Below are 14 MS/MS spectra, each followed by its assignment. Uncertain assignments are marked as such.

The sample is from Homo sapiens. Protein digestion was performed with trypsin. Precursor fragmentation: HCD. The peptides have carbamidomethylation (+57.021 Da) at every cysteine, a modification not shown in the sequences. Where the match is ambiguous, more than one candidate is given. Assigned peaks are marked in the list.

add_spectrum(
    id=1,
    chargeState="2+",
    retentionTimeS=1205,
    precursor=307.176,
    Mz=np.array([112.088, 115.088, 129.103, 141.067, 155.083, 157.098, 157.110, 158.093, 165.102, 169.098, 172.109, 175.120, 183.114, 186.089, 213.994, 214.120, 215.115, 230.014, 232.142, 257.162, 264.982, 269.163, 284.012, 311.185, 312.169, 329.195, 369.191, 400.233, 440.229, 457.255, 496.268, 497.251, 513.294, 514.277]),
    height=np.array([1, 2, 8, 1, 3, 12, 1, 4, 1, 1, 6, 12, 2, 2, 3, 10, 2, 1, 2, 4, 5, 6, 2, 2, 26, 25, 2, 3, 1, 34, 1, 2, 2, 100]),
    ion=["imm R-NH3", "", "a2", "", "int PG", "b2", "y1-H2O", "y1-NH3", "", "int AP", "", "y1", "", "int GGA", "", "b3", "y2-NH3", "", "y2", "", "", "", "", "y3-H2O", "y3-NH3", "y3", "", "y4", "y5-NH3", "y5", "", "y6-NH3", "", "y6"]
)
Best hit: VGGAPGR (confident, 99%)

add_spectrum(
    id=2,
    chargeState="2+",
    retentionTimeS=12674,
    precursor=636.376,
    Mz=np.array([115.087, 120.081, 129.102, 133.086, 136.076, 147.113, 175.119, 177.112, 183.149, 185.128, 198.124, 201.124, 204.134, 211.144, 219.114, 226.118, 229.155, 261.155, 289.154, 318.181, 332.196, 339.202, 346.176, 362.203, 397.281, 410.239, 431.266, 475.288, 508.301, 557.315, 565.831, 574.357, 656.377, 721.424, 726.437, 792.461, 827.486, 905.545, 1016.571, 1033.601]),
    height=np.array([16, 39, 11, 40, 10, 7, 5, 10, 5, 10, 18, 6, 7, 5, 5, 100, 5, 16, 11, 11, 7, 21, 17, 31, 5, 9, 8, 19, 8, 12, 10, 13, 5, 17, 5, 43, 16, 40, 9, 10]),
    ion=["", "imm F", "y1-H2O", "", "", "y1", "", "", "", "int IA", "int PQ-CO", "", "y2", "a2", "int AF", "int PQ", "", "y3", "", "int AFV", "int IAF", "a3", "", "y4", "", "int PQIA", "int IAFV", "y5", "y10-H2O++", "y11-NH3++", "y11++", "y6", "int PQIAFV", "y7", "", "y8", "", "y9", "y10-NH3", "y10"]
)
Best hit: (+42.01)-VPQIAFVITGGK (confident, 99%)

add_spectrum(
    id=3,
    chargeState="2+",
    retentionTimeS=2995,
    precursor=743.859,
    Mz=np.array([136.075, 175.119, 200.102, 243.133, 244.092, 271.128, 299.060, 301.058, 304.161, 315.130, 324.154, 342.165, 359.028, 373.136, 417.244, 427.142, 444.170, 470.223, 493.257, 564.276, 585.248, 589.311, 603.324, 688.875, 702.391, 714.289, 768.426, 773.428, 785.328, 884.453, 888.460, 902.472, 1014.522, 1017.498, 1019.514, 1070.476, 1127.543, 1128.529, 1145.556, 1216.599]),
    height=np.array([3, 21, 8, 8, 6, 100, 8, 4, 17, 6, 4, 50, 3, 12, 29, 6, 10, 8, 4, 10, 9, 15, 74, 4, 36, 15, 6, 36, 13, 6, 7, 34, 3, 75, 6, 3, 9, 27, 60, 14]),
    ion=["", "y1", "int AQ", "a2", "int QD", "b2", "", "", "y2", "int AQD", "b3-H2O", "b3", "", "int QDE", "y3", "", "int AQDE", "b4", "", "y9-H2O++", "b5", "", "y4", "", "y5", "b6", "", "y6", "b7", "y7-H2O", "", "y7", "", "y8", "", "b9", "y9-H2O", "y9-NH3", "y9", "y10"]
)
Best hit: (+42.01)-DLAQDEAVWLER (confident, 99%)

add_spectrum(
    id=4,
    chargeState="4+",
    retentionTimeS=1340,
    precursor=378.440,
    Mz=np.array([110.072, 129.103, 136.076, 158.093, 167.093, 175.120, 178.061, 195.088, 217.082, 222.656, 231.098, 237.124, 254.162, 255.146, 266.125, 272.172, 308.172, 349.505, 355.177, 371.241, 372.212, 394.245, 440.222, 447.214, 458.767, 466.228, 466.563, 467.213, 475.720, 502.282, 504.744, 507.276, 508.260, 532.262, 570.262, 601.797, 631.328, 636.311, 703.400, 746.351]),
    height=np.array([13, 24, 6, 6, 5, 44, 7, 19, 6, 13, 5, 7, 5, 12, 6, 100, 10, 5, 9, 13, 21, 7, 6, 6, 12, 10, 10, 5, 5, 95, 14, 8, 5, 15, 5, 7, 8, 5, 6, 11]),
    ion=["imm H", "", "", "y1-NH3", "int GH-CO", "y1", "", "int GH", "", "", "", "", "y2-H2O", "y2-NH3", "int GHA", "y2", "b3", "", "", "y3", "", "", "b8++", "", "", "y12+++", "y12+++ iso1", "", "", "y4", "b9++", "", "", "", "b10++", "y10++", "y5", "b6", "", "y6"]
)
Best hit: LGHAEQKDEMVPR picked at isotope +1 (fairly confident, 90%)

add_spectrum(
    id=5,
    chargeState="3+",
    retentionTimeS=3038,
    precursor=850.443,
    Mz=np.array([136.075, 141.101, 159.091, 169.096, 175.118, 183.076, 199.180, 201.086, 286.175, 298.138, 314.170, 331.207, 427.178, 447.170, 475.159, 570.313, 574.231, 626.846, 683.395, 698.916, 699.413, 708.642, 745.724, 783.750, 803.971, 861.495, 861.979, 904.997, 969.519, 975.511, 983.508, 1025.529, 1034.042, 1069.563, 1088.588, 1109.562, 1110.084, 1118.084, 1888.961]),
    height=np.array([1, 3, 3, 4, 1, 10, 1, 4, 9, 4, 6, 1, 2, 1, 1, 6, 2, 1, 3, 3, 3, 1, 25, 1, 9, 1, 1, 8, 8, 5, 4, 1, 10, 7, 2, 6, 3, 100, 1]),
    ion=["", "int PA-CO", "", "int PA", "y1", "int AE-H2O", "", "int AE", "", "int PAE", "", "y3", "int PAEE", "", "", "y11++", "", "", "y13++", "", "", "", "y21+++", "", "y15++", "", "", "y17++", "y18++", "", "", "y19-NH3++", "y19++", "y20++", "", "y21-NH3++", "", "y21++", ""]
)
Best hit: (+43.01)-SAIPAEESDQLLIRPLGAGQEVGR (confident, 99%)

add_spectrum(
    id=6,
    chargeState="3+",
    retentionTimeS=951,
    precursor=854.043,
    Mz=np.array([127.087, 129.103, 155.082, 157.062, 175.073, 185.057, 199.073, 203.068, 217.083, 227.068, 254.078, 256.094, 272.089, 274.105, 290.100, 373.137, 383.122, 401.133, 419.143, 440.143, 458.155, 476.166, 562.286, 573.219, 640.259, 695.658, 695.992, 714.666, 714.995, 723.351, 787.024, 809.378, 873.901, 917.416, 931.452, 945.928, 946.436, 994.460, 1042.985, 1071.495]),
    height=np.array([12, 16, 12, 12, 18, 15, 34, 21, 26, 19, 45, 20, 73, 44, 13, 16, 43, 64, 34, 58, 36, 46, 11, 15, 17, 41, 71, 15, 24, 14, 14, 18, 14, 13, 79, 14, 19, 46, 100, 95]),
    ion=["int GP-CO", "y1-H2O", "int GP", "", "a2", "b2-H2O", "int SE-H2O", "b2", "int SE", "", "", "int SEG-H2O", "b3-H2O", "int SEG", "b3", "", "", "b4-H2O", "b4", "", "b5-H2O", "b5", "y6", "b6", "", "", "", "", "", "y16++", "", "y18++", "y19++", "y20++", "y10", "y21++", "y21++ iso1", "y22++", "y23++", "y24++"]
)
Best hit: DSSEGPPGSEGDGGGQSKPSNASGGVDK (fairly confident, 90%)

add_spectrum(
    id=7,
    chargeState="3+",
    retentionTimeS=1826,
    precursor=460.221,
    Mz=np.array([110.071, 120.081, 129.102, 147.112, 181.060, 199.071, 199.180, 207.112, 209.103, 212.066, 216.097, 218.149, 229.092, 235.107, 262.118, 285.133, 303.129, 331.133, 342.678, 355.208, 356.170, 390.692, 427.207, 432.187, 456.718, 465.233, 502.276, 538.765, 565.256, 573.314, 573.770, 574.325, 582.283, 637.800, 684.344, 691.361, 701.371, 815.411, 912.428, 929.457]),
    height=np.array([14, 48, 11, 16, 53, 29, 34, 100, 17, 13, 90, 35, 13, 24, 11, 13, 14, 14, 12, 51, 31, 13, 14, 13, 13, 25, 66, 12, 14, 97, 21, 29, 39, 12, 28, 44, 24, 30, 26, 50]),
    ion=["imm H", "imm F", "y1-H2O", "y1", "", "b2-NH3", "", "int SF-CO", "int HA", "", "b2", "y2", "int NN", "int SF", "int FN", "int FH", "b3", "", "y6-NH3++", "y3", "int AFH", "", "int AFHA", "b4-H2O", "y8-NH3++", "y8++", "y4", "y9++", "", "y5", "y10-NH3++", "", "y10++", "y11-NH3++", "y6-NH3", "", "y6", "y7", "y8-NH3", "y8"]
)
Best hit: SQSFNNQAFHAK (confident, 99%)

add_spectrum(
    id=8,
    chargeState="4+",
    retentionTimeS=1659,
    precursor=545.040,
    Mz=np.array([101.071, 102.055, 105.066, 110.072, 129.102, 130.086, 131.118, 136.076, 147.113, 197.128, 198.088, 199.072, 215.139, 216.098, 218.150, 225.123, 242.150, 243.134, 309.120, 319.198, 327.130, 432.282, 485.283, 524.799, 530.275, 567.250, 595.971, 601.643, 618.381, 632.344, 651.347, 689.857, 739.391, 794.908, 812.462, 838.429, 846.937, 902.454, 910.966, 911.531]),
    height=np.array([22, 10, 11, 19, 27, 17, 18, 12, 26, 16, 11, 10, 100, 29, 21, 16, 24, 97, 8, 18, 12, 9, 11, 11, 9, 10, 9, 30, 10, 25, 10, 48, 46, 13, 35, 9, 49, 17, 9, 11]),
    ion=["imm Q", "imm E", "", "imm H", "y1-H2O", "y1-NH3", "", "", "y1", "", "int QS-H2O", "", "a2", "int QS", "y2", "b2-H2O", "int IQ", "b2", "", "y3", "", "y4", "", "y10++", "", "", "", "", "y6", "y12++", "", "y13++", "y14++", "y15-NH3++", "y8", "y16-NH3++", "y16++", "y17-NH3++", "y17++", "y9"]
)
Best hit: LEIQSQVDSQHVGHSVLTAK picked at isotope +1 (fairly confident, 90%)

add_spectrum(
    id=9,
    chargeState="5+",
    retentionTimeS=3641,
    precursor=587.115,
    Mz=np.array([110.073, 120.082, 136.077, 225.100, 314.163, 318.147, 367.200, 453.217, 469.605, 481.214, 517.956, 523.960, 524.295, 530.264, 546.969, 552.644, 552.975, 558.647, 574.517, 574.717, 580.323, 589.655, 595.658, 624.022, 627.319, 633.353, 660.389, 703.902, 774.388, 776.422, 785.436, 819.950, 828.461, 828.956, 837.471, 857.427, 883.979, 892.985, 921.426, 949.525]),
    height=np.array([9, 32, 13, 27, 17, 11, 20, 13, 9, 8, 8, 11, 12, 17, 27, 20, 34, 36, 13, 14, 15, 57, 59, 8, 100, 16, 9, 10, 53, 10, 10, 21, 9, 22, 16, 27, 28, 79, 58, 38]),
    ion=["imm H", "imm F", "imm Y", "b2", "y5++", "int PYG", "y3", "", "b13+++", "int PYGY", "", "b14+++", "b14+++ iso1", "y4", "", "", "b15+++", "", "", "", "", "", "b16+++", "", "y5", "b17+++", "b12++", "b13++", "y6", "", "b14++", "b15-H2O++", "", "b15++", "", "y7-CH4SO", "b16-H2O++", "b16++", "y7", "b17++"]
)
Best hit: SHGKVKAFITLHSYSQLLM(+15.99)FPYGYK (confident, 99%)

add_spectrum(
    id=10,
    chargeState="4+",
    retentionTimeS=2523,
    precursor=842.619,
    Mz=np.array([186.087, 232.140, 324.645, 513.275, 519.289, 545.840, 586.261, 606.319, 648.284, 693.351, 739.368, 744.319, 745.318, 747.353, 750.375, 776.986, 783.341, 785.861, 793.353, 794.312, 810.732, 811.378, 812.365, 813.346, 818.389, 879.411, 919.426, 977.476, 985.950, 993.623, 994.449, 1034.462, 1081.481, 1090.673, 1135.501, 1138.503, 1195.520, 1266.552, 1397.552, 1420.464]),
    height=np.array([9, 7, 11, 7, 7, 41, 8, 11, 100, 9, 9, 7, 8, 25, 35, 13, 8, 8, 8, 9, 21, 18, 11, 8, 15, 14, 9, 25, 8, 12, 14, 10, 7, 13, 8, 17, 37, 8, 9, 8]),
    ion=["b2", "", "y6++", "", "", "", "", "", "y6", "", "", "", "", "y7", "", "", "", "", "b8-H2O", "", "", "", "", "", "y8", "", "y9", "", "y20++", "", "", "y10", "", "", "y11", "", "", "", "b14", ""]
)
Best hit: NAEQN(+0.98)GPVDGQGDNPGPQAAEQGTDTAVPSDSDK (tentative, 40%) or NAEQNGPVDGQGDN(+0.98)PGPQAAEQGTDTAVPSDSDK (doubtful, 5%)

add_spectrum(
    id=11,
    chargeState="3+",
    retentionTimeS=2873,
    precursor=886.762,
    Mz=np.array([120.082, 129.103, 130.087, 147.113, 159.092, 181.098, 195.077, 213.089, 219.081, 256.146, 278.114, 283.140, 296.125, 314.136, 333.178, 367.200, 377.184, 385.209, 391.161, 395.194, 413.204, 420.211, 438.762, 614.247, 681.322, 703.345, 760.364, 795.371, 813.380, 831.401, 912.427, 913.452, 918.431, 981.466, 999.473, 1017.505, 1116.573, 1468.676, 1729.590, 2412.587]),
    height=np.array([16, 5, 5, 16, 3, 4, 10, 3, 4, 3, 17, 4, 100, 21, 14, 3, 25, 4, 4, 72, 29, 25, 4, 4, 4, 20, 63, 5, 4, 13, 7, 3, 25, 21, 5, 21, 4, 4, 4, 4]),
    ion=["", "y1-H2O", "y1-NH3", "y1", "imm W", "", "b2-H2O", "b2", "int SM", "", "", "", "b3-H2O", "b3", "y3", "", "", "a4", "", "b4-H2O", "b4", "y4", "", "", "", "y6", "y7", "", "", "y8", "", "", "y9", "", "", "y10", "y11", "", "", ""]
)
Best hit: DPTVPGPTSSATNVSMVVSAGPWSGEK (fairly confident, 90%)

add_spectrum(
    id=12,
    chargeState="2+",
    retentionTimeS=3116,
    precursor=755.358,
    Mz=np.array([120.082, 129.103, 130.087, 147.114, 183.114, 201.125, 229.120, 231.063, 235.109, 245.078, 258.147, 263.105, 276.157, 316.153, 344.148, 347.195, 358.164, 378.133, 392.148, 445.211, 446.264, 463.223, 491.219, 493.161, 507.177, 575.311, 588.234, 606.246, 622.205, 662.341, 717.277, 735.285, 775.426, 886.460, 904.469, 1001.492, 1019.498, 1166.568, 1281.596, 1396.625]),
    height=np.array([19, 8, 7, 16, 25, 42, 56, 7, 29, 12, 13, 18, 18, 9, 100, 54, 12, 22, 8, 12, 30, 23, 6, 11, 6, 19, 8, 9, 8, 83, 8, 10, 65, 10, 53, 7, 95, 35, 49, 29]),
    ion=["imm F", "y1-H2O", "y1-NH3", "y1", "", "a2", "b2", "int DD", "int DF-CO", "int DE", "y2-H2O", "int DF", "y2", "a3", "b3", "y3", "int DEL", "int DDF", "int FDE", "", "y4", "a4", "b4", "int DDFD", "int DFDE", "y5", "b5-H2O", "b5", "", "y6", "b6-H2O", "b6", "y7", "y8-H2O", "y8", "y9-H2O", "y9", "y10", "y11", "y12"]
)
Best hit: LDDFDELSEVAQ(+0.98)K (confident, 99%)

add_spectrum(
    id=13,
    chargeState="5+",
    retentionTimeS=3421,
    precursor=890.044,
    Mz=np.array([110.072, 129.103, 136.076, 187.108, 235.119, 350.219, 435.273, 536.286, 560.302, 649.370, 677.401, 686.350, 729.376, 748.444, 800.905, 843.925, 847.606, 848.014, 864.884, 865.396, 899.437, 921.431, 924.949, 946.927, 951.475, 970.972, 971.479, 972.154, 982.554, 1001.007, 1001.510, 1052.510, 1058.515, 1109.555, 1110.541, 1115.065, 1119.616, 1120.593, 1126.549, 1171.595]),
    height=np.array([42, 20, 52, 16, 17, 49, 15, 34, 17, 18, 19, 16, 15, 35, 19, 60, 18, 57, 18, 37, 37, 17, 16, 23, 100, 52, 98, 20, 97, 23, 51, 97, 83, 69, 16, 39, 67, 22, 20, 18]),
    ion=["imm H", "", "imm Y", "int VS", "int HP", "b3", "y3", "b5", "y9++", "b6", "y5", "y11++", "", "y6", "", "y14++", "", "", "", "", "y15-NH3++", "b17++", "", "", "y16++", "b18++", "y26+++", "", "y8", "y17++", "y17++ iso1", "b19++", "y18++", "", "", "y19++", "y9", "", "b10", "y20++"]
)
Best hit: LVHADLSEFNMLYHGGGVYIIDVSQSVEHDHPHALEFLR picked at isotope +1 (fairly confident, 90%)

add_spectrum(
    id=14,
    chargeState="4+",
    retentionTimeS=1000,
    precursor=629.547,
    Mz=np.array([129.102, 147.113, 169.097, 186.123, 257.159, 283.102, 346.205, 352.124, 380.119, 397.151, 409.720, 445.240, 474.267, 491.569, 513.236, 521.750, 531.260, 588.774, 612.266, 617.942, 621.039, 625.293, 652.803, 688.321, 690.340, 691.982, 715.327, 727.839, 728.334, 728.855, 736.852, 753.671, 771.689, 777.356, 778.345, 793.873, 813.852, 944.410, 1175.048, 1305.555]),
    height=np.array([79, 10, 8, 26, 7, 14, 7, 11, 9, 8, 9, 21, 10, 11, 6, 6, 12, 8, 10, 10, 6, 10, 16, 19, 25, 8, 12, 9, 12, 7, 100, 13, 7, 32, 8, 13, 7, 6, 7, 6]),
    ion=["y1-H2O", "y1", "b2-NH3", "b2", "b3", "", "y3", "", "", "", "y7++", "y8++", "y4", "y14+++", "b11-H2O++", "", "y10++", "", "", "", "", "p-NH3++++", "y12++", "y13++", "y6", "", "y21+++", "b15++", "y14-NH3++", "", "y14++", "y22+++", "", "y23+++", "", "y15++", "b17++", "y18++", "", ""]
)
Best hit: GKADAGKEGN(+0.98)NPAENGDAKTDQAQK (leaning, 65%) or GKADAGKEGNN(+0.98)PAENGDAKTDQAQK (doubtful, 15%) or GKADAGKEGNNPAENGDAKTDQAQK picked at isotope +1 (doubtful, 10%) or GKADAGKEGNNPAEN(+0.98)GDAKTDQAQK (doubtful, 5%)